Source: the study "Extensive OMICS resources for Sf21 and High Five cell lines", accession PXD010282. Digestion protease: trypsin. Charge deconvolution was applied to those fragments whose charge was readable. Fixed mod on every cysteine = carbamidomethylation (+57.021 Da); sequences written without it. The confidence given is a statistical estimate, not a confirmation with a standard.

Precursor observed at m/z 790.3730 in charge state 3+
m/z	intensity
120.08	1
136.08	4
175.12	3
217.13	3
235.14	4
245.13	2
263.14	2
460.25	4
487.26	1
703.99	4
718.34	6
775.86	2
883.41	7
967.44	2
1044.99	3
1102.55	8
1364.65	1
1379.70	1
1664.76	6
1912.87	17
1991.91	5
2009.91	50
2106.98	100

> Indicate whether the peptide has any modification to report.
None to report.

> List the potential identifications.
  YVPPFTNDAFDELERDGVER	secure

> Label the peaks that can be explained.
120.08 → immonium F
136.08 → immonium Y
175.12 → y1
235.14 → a2
245.13 → b2-H2O
263.14 → b2
460.25 → y4
487.26 → y8 2+
718.34 → y12 2+
775.86 → y13 2+
883.41 → y15 2+
1044.99 → y18-H2O 2+
1102.55 → y9
1364.65 → y11
1664.76 → y14
1912.87 → y16
1991.91 → y17-H2O
2009.91 → y17
2106.98 → y18